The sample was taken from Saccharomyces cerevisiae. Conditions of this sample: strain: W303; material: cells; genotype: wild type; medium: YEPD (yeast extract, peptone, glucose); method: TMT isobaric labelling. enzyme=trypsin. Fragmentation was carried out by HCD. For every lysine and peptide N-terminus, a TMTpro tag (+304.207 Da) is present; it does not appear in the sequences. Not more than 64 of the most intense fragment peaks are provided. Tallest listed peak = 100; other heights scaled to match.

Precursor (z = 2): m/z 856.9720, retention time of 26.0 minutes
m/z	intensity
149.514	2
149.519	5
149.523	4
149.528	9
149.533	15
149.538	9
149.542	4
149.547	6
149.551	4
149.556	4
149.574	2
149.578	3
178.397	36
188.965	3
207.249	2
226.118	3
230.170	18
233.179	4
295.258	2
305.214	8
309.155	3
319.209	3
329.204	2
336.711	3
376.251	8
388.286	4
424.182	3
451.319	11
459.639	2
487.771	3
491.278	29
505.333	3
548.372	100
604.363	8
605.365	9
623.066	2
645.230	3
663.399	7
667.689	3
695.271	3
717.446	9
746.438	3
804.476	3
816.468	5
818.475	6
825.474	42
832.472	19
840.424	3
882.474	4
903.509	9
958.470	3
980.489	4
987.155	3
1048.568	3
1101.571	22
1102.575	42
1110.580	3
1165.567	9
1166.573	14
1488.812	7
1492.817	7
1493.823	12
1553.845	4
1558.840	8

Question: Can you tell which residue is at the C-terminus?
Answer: Lysine (K).

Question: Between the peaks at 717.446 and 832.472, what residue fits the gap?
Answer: The spacing comes out at 115.026. That corresponds to aspartate (D), residue mass 115.027.

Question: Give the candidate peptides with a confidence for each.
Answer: ADILDAM(+15.99)DPK [99%]

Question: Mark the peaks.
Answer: 305.214 = tag ion | 376.251 = b1+ | 451.319 = y1+ | 491.278 = b2+ | 548.372 = y2+ | 604.363 = b3+ | 663.399 = y3+ | 717.446 = b4+ | 746.438 = y4-CH4SO+ | 804.476 = a5+ | 832.472 = b5+ | 903.509 = b6+ | 1101.571 = b8-CH4SO+ | 1165.567 = b8+

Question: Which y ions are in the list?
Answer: y1, y2 and y3.

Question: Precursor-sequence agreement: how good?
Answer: The theoretical value, m/z 856.9729, yields a relative error of -1.0 ppm.

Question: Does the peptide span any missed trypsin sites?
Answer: There are none.